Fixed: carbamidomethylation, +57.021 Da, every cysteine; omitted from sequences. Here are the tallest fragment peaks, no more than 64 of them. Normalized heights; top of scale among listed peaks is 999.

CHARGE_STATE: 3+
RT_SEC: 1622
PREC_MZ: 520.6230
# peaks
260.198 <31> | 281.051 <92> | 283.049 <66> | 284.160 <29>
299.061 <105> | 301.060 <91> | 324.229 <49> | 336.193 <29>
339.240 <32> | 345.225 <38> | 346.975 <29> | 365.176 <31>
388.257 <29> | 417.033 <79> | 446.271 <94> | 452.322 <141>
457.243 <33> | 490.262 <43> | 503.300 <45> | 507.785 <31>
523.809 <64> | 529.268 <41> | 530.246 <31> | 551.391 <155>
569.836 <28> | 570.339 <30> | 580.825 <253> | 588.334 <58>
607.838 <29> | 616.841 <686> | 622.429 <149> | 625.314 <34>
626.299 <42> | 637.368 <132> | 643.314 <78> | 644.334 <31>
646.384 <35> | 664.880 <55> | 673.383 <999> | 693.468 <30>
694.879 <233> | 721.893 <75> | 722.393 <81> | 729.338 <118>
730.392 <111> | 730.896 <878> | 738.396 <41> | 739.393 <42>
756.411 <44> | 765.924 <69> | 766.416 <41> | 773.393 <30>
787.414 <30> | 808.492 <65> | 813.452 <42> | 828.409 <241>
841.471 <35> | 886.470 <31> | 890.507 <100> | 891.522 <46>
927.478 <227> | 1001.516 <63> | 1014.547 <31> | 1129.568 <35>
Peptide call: VDLGERPFSLTLGR (prob. 99%)
PTMs: none | Elemental formula: C69H114N20O21 | Precursor error: +0.3 ppm | Bonds covered: 9 of 13 | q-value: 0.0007 | Neutral mass: 1558.847 Da | Order taken from the database: P7-F8, S9-L10, L12-R14
Assigned peaks: 673.383 [y12++], 730.896 [y13++], 616.841 [y11++], 890.507 [y8], 446.271 [y4], 722.393 [y13-H2O++ isotope], 721.893 [y13-H2O++], 523.809 [y9++], 588.334 [y10++], 345.225 [y3], 646.384 [y6], 607.838 [y11-H2O++]

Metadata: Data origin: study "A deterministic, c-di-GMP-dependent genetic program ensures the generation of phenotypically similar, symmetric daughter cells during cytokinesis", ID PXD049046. Taxonomy: Myxococcus xanthus. Recorded for this sample: material: cells; treatment: biotin 100 µM and cephalexin 35 µg/ml; time: 4 h; medium: 1% CTT liquid medium; extract: streptavidin enrichment of biotinylated proteins, on-bead tryptic digest. The enzyme used for digestion was trypsin. Mass spectrometer Orbitrap Exploris 480, fragmentation HCD.